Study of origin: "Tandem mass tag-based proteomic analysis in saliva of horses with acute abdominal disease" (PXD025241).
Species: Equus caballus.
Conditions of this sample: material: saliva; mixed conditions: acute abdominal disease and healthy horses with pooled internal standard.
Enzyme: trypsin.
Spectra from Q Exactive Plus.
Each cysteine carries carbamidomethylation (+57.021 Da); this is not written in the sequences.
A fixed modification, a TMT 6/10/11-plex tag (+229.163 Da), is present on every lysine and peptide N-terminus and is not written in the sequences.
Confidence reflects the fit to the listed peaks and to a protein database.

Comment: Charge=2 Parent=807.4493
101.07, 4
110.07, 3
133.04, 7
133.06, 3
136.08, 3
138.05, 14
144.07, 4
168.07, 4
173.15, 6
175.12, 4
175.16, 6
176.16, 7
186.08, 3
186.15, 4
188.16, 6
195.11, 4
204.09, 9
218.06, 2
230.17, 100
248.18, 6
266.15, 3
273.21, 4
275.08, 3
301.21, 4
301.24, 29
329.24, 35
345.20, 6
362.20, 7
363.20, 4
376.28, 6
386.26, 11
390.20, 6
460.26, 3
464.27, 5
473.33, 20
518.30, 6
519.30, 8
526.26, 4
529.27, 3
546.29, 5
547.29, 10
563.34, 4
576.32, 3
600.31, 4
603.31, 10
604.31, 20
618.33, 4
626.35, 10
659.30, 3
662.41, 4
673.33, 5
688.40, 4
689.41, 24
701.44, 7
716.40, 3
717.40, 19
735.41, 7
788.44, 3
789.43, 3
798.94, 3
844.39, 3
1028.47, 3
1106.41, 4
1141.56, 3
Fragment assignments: 376.28 [y1+] | 473.33 [y2+] | 345.20 [b1+] | 673.33 [b4+] | 844.39 [b6+] | 1028.47 [b8+] | 1141.56 [b9+] | 626.35 [y10-H2O++] | 798.94 [parent-NH3++] | 230.17 [whole tag]
Possible identities:
1. DVNDNGPSIPK: favoured
Observed mass: 1612.884 Da